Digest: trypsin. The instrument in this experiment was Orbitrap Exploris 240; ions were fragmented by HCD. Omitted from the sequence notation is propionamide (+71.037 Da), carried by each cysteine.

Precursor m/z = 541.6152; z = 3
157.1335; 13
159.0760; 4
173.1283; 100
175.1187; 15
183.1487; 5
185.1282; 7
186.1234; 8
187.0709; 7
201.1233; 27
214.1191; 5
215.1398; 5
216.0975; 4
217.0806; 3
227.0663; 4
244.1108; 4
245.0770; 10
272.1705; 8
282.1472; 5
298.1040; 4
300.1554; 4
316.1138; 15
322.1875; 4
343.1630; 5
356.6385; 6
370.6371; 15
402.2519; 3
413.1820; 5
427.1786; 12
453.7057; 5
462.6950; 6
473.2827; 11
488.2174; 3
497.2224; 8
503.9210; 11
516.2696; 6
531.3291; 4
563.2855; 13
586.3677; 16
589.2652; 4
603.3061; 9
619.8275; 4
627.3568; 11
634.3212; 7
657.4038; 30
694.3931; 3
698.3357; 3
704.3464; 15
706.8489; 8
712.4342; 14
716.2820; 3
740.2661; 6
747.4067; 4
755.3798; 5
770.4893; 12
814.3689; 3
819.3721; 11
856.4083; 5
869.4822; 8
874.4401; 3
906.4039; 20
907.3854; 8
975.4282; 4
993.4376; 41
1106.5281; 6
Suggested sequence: LPCSEN[Deamidated]HLALALNR, probability 0.90
Modified residues: deamidation on N6
Precursor mass error: -0.5 ppm
Cleavages seen: 9 of 13
Stretches of unproven order: S4-N6, A11-N13
Ion assignments: y1 +R 175.1187 | y4 +ALN 473.2827 | y5 +L 586.3677 | y6 +A 657.4038 | y7 +L 770.4893 | y11^2 619.8275 | y12^2 +C 706.8489 | y13^2 +P 755.3798 | y13^3 503.9210 | b6 716.2820 | b7^2 +H 427.1786 | y12-17^2 698.3357 | a2 183.1487 | int. HLA 322.1875 | int. PCSEN[Deamidated]H 740.2661